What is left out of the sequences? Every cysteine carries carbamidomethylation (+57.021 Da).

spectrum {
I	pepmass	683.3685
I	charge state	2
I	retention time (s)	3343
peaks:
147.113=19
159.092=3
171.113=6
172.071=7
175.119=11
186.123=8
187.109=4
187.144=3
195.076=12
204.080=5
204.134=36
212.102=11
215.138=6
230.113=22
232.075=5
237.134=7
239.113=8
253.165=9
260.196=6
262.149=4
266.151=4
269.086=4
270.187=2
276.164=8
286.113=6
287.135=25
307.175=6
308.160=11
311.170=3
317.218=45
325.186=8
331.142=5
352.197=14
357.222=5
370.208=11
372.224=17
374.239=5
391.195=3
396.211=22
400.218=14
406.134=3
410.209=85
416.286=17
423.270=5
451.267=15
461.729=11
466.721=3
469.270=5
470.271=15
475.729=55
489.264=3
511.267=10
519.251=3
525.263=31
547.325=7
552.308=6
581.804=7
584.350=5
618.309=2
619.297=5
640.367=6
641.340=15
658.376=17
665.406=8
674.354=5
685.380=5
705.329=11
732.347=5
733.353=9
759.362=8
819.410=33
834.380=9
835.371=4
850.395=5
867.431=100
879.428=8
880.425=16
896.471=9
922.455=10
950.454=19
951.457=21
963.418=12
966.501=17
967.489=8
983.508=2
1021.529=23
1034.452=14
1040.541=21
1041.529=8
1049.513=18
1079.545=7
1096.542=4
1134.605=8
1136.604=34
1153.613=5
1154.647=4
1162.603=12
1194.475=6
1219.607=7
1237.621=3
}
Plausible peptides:
1. LRAEPDHMVLGK: 0.99
Calculated monoisotopic mass: 1364.7235 Da | Precursor error: -0.7 ppm | Organism: Homo sapiens | Precursor neutral mass: 1364.722 Da | Order taken from the database: L1-R2, A3-E4, P5-H7
Fragment matches:
b7++ 410.209
b8++ 475.729
y3 317.218
y2 204.134
b7 819.410
b9++ 525.263
a9 1021.529
b8 M+1 951.457
y1 147.113
b8 950.454
b9 1049.513
y4 416.286
b4 470.271
b10 1162.603
a8 922.455
b2-NH3 253.165
y8 896.471
a10 1134.605
y2-H2O 186.123
b10++ 581.804
y5 547.325
y10 1096.542
y2-NH3 187.109
b8-H2O++ 466.721
y11-NH3++ 618.309

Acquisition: The biological source of the sample is Homo sapiens. The sample: material: primary meningeal cells; extract: tryptic digest, total proteome. Proteolytic enzyme: trypsin. These spectra were measured on Q Exactive HF.